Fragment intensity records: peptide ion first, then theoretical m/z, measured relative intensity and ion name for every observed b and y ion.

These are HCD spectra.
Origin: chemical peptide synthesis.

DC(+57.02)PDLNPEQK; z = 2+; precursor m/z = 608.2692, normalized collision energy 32
'147.113' '5' <y1>
'275.171' '10' <y2>
'276.065' '35' <b2>
'308.158' '1' <y5^2>
'373.118' '1' <b3>
'404.214' '2' <y3>
'470.740' '42' <y8^2>
'488.145' '2' <b4>
'501.267' '60' <y4>
'550.756' '2' <y9^2>
'601.229' '1' <b5>
'615.310' '16' <y5>
'715.272' '1' <b6>
'728.394' '23' <y6>
'843.421' '18' <y7>
'940.473' '100' <y8>

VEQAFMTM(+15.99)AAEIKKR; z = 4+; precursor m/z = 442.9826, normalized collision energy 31
'175.119' '100' <y1>
'229.118' '24' <b2>
'272.700' '11' <y4^2>
'303.214' '11' <y2>
'337.221' '4' <y5^2>
'355.202' '3' <y9^3>
'357.177' '24' <b3>
'372.740' '32' <y6^2>
'398.883' '4' <y10^3>
'408.259' '37' <y7^2>
'428.214' '30' <b4>
'431.309' '18' <y3>
'481.776' '43' <y8^2>
'532.300' '59' <y9^2>
'544.393' '15' <y4>
'557.285' '3' <y14^3>
'575.282' '11' <b5>
'597.820' '17' <y10^2>
'673.436' '15' <y5>
'706.873' '3' <y12^2>
'744.473' '15' <y6>
'815.510' '21' <y7>

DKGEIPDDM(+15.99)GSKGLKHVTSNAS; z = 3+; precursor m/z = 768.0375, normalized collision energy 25
'106.050' '1' <y1>
'177.087' '3' <y2>
'244.129' '24' <b2>
'291.130' '3' <y3>
'301.151' '5' <b3>
'378.162' '3' <y4>
'430.193' '20' <b4>
'479.210' '5' <y5>
'507.272' '2' <y10^2>
'543.277' '44' <b5>
'578.278' '2' <y6>
'715.337' '14' <y7>
'716.864' '19' <y14^2>
'755.357' '6' <b7>
'774.378' '12' <y15^2>
'794.388' '5' <b15^2>
'843.432' '2' <y8>
'862.917' '2' <b16^2>
'870.384' '8' <b8>
'880.418' '100' <y17^2>
'912.451' '8' <b17^2>
'936.960' '28' <y18^2>
'962.975' '5' <b18^2>
'1001.481' '6' <y19^2>
'1013.537' '3' <y10>
'1029.992' '58' <y20^2>
'1063.513' '2' <b20^2>

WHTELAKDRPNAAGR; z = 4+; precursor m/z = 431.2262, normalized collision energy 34
'175.119' '15' <y1>
'232.140' '9' <y2>
'286.151' '2' <y8^3>
'293.159' '4' <y6^2>
'303.178' '10' <y3>
'324.146' '22' <b2>
'328.849' '7' <y9^3>
'352.528' '7' <y10^3>
'371.209' '51' <y7^2>
'374.215' '5' <y4>
'390.223' '7' <y11^3>
'412.216' '2' <b10^3>
'425.193' '5' <b3>
'428.723' '87' <y8^2>
'433.237' '4' <y12^3>
'466.920' '11' <y13^3>
'488.258' '3' <y5>
'492.770' '100' <y9^2>
'512.606' '39' <y14^3>
'516.595' '2' <b14^3>
'528.289' '87' <y10^2>
'554.236' '6' <b4>
'584.831' '40' <y11^2>
'649.352' '28' <y12^2>
'667.320' '4' <b5>
'699.876' '44' <y13^2>
'738.357' '2' <b6>

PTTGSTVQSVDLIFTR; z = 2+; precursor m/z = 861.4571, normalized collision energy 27
'175.119' '18' <y1>
'199.108' '37' <b2>
'276.167' '20' <y2>
'300.155' '22' <b3>
'357.177' '16' <b4>
'423.235' '62' <y3>
'444.209' '20' <b5>
'536.319' '24' <y4>
'545.257' '14' <b6>
'644.325' '26' <b7>
'649.403' '39' <y5>
'762.407' '26' <y14^2>
'764.430' '39' <y6>
'772.384' '22' <b8>
'812.931' '6' <y15^2>
'859.416' '8' <b9>
'863.499' '24' <y7>
'950.531' '74' <y8>
'1073.511' '12' <b11>
'1078.589' '100' <y9>
'1177.658' '48' <y10>
'1186.595' '7' <b12>
'1278.705' '37' <y11>
'1299.679' '5' <b13>
'1365.737' '21' <y12>
'1422.759' '33' <y13>
'1523.806' '27' <y14>
'1624.854' '5' <y15>

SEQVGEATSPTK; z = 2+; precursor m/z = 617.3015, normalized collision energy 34
'147.113' '5' <y1>
'217.082' '30' <b2>
'248.160' '4' <y2>
'345.140' '49' <b3>
'345.213' '39' <y3>
'432.245' '18' <y4>
'444.209' '6' <b4>
'533.293' '8' <y5>
'604.330' '28' <y6>
'733.373' '12' <y7>
'790.394' '100' <y8>
'889.463' '43' <y9>
'1017.521' '15' <y10>

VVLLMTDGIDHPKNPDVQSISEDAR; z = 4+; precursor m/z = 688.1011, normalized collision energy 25
'175.119' '1' <y1>
'199.144' '100' <b2>
'246.156' '27' <y2>
'289.132' '2' <y5^2>
'312.228' '40' <b3>
'345.674' '2' <y6^2>
'361.183' '3' <y3>
'389.190' '1' <y7^2>
'425.312' '11' <b4>
'453.220' '3' <y8^2>
'490.226' '5' <y4>
'502.754' '1' <y9^2>
'556.353' '2' <b5>
'564.948' '1' <y15^3>
'577.258' '27' <y5>
'582.635' '1' <b16^3>
'603.290' '1' <y16^3>
'608.794' '4' <y11^2>
'615.657' '1' <b17^3>
'640.985' '1' <y17^3>
'657.400' '1' <b6>
'658.344' '1' <b18^3>
'659.992' '2' <y18^3>
'665.815' '2' <y12^2>
'687.354' '1' <b19^3>
'690.342' '7' <y6>
'698.335' '3' <y19^3>
'729.863' '1' <y13^2>
'732.017' '15' <y20^3>
'775.697' '45' <y21^3>
'777.374' '17' <y7>
'778.389' '12' <y14^2>
'813.392' '37' <y22^3>
'846.919' '3' <y15^2>
'851.087' '82' <y23^3>
'873.448' '1' <b16^2>
'884.110' '6' <y24^3>
'904.432' '2' <y16^2>
'905.432' '6' <y8>
'922.982' '2' <b17^2>
'960.974' '1' <y17^2>
'987.012' '1' <b18^2>
'989.485' '3' <y18^2>
'1004.501' '2' <y9>
'1030.528' '1' <b19^2>
'1046.998' '2' <y19^2>
'1097.522' '5' <y20^2>
'1163.042' '5' <y21^2>
'1216.580' '1' <y11>
'1219.584' '1' <y22^2>
'1330.623' '1' <y12>

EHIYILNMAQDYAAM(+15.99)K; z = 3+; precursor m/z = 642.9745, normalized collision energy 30
'147.113' '16' <y1>
'267.109' '15' <b2>
'294.148' '13' <y2>
'365.185' '26' <y3>
'380.193' '22' <b3>
'436.222' '24' <y4>
'442.237' '16' <b7^2>
'507.758' '14' <b8^2>
'543.256' '32' <b4>
'599.286' '31' <y5>
'656.340' '69' <b5>
'714.313' '48' <y6>
'769.424' '41' <b6>
'842.371' '61' <y7>
'883.467' '100' <b7>
'913.408' '41' <y8>
'1014.508' '29' <b8>
'1044.449' '5' <y9>
'1085.545' '8' <b9>